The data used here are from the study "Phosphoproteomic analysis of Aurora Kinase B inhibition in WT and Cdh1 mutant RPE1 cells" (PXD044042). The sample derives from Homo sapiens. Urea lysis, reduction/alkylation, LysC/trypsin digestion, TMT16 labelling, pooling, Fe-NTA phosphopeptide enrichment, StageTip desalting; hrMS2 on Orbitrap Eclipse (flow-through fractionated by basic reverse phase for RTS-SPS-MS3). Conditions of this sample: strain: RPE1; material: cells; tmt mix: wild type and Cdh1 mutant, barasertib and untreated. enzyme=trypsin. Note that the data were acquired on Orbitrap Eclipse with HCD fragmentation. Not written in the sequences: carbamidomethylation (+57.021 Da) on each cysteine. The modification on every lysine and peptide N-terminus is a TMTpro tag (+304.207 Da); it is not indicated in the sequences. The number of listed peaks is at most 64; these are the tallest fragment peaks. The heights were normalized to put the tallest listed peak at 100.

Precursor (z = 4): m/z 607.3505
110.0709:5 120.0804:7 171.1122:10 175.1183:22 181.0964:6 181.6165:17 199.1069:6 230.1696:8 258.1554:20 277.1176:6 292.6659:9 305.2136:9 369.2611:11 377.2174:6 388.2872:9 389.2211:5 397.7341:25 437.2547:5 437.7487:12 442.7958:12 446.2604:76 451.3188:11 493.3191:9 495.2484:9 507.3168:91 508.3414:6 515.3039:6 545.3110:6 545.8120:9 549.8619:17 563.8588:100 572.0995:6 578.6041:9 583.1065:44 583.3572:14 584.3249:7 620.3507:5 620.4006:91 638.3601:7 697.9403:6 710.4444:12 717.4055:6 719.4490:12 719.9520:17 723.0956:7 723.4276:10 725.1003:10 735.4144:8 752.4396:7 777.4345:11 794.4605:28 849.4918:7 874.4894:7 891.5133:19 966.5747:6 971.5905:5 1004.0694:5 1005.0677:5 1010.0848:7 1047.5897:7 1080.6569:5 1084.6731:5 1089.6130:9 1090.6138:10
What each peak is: 120.0804 is Imm-F; 171.1122 is int PT-CO; 175.1183 is y1; 181.0964 is int PT-H2O; 199.1069 is int PT; 258.1554 is y4++; 277.1176 is int FE; 292.6659 is y5-H3PO4++; 305.2136 is tag ion; 369.2611 is b1++; 397.7341 is y7-H3PO4++; 442.7958 is b2++; 446.2604 is y8-H3PO4++; 495.2484 is y8++; 507.3168 is b3++; 515.3039 is y4; 545.3110 is y10-H3PO4++; 563.8588 is b4++; 584.3249 is y5-H3PO4; 620.4006 is b5++; 710.4444 is b7-H2O++; 719.4490 is b7++; 719.9520 is b7++ isotope; 794.4605 is y7-H3PO4; 891.5133 is y8-H3PO4; 1005.0677 is b12++; 1089.6130 is y10-H3PO4; 1090.6138 is y10-H3PO4 isotope
Candidates:
1) KFELLPTPPLS[Phospho]PSRR, probability 99%
Modifications: phosphorylation on S11; Molecular formula: C96[13C]14H183N24[15N]4O30P; Error: -0.6 ppm; Explained intensity: 66%; Cleavages seen: 9 of 14; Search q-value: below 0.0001; Protein match: Myc proto-oncogene protein (MYC, P01106); Position in protein: 67-81; Species: Homo sapiens; Order taken from the database: P6-T7, P8-S11, S13-R14